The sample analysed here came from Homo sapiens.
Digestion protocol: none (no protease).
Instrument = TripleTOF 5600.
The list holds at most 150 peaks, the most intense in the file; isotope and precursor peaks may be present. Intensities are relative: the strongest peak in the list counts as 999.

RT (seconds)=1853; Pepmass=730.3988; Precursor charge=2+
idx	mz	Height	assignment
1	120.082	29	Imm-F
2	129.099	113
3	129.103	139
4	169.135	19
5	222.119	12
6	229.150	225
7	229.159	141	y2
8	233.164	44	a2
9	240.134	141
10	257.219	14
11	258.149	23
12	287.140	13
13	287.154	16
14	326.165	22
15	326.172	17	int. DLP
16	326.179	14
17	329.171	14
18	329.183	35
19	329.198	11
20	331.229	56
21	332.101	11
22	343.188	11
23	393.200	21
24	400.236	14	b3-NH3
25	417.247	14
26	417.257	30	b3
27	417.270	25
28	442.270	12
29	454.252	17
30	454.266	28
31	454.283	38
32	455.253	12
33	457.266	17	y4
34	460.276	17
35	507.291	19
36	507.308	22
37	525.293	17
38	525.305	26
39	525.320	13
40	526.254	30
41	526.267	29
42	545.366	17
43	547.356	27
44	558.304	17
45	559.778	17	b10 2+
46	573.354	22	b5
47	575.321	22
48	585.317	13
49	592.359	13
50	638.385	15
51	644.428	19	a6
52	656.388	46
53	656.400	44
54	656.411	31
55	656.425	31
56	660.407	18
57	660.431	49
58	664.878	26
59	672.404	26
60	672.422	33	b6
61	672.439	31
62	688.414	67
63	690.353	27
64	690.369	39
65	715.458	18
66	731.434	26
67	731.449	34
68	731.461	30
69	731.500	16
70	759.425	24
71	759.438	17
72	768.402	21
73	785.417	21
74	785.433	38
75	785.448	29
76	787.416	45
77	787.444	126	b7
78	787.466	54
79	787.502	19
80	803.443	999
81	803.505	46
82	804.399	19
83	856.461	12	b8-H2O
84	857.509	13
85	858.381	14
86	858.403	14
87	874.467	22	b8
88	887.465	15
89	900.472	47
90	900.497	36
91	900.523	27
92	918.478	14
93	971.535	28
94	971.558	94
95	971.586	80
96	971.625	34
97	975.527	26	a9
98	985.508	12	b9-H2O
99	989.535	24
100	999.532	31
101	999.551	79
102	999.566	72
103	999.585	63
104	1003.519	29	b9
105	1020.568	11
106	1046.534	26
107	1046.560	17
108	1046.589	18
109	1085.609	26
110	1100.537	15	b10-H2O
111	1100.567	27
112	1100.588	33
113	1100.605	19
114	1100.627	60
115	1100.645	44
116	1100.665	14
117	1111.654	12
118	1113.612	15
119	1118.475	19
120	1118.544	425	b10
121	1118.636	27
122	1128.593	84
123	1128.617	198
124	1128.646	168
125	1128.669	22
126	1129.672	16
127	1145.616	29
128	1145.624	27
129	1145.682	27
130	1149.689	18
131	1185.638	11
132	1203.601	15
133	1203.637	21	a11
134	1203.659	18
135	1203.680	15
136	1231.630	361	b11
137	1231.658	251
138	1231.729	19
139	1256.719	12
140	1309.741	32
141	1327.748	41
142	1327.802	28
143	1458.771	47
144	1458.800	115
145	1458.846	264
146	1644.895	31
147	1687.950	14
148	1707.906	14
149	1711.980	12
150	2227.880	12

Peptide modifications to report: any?
Negative.

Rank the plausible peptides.
FIRGVVDSEDLPL [almost certain]

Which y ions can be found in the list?
y2 and y4.

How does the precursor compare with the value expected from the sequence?
Compared with the calculated m/z (730.3932), the error amounts to +7.7 ppm.